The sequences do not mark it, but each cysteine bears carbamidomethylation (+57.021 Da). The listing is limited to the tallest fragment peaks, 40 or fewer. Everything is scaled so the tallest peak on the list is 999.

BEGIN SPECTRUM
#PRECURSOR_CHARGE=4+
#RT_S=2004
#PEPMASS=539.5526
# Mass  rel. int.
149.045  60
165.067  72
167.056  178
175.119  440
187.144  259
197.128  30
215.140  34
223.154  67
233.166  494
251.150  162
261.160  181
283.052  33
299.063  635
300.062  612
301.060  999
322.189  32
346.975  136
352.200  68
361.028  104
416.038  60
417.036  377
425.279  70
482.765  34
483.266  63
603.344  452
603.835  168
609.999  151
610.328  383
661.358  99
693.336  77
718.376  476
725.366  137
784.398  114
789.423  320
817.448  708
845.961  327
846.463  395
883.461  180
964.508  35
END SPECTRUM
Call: ITLHLKEDQLEYLEVRR (prob. 99%)
Mods: none
Mass error: +0.7 ppm
Organism: Leishmania mexicana
Measured neutral mass: 2154.181 Da
Residues the ladder does not order: I1-T2, E7-D8, Q9-L10, E11-R16
Peaks accounted for:
175.119,y1
187.144,a2
197.128,b2-H2O
215.140,b2
352.200,internal TLH
482.765,y7 2+
603.344,y9 2+
609.999,y14 3+
725.366,y11 2+
789.423,y12 2+
845.961,y13 2+
846.463,y13 2+ iso1
964.508,y7

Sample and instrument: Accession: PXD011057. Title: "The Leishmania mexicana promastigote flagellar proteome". The sample is from Leishmania mexicana MHOM/GT/2001/U1103. Recorded for this sample: run type: fraction series; time: promastigote stage; material: deflagellated cell bodies; extract: detergent-soluble (1% octylglucoside supernatant); fraction: gel slice 3. Proteins were digested with trypsin. The experiment used Q Exactive as its mass spectrometer.